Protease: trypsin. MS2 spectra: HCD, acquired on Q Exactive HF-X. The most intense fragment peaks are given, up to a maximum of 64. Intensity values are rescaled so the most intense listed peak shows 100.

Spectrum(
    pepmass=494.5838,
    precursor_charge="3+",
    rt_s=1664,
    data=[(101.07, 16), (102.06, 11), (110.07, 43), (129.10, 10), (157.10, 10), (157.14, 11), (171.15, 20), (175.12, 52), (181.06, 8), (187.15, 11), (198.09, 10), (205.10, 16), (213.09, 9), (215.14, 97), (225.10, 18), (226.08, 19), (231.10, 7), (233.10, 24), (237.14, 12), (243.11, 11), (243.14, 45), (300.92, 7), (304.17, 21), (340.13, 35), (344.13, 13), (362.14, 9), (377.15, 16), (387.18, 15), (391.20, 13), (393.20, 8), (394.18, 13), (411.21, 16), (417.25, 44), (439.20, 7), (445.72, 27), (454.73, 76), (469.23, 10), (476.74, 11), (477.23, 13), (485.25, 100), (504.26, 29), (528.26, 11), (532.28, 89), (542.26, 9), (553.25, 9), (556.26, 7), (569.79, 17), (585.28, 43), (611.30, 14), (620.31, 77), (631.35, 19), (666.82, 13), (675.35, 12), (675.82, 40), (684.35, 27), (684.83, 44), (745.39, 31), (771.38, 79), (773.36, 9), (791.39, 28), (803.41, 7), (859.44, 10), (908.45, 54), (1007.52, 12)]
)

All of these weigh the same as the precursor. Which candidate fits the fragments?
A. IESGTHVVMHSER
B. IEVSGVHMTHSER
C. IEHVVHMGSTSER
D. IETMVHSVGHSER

Answer: D
Matched b and y ions stand at 8 for A, 7 for B, 6 for C and 14 for D.

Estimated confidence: 99%
Peaks accounted for: 102.06 (imm. E), 110.07 (imm. H), 129.10 (int(VG-28)), 157.10 (int(VG)), 175.12 (y1), 205.10 (int(TM-28)), 213.09 (int(ET-18)), 215.14 (a2), 225.10 (int(HS)), 231.10 (int(ET)), 233.10 (int(TM)), 237.14 (int(VH)), 243.14 (b2), 304.17 (y2), 344.13 (int(ETM-18)), 362.14 (int(ETM)), 391.20 (y3), 445.72 (y8-18(2+)), 454.73 (y8(2+)), 504.26 (y9(2+)), 528.26 (y4), 569.79 (y10(2+)), 585.28 (y5), 611.30 (y11-18(2+)), 620.31 (y11(2+)), 675.82 (y12-18(2+)), 684.35 (y6), 684.83 (y12(2+)), 771.38 (y7), 908.45 (y8), 1007.52 (y9)